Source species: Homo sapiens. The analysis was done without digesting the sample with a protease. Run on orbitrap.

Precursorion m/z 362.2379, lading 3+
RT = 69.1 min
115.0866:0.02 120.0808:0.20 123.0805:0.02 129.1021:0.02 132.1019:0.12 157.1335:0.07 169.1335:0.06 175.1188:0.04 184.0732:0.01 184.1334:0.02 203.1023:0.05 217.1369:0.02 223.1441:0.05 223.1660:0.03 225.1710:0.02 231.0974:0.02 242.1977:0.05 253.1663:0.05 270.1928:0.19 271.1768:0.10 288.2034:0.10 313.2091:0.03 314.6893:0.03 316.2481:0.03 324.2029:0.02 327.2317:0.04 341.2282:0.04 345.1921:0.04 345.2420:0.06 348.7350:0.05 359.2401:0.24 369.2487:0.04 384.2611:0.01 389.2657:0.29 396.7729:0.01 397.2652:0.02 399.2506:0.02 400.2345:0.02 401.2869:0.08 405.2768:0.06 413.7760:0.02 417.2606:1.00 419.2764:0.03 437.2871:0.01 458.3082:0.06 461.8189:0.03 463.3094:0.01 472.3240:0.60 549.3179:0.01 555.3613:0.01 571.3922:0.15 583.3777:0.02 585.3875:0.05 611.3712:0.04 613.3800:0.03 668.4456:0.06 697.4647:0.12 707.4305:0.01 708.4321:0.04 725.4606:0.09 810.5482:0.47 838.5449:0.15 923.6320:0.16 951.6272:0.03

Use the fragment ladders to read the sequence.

The precursor ion at m/z 362.2379 carries charge 3+, so its neutral mass is 1083.692 Da.

y ladder, read from the C-terminal end, beginning with water plus a proton (19.018):
y1 132.1019: +113.0841 = L/I
y2 288.2034: +156.1015 = R
y3 401.2869: +113.0835 = L/I
y4 472.3240: +71.0371 = A
y5 571.3922: +99.0682 = V
y6 668.4456: +97.0534 = P
The gap from the last y ion to the whole peptide (MH+) is 416.25, which corresponds to an open gap

From a start of one proton (1.007), the b ions read from the N-terminal end:
b2 270.1928: +269.1855 = possibly L/I + R (order not shown)
b3 417.2606: +147.0678 = F
b5 613.3800: +196.1194 = possibly P + V (order not shown)

The steps fix {269.1855}FPVALRL, where a mass stands for residues that they leave open. I and L are not distinguished.

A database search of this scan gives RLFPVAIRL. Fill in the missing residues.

RL weighs 269.185, for the gap of 269.1855.
The peptide's calculated mass is 1083.692 Da.

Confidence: secure, 99%
Labelled peaks: 120.08 (F immonium); 132.10 (y1); 242.20 (a2); 253.17 (b2-NH3); 270.19 (b2); 271.18 (y2-NH3); 288.20 (y2); 341.23 (AIR internal); 384.26 (y3-NH3); 389.27 (a3); 399.25 (b7^2+); 400.23 (b3-NH3); 401.29 (y3); 417.26 (b3); 472.32 (y4); 571.39 (y5); 585.39 (a5); 613.38 (b5); 668.45 (y6)